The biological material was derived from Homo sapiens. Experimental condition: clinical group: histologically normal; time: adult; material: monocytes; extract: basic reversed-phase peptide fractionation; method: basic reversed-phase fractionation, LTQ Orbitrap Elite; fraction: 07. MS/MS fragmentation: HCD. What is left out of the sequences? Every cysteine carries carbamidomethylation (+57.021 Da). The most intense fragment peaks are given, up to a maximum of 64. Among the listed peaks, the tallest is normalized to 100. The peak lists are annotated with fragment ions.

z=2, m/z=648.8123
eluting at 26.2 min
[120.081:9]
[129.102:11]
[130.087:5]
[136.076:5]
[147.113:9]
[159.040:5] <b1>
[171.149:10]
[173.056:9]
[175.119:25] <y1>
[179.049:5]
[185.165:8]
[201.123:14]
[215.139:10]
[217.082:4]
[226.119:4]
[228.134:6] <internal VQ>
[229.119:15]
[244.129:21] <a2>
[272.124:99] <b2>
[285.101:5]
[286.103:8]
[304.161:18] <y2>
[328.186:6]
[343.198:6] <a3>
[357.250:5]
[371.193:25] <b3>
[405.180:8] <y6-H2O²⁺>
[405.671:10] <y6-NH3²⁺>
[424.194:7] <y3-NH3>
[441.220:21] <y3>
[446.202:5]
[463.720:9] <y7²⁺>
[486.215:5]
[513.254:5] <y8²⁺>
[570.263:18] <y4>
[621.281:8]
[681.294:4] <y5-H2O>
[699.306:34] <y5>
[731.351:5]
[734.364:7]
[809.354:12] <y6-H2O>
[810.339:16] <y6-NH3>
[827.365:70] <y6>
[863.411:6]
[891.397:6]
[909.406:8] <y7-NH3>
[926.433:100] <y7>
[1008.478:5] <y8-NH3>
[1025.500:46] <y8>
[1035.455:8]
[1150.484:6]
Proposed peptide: (carb)-N(deam)LVVQEEHER 99%
Modified residues: carbamylation on the N-terminus and deamidation on N1 | Formula: C53H85N17O21 | Monoisotopic mass: 1295.6106 Da | Mass error: -0.4 ppm | Share of listed intensity explained: 75% | Backbone bonds with an ion: 9 of 9 | Taxon: Homo sapiens | Measured neutral mass: 1295.610 Da | Residues whose order the peaks leave open: none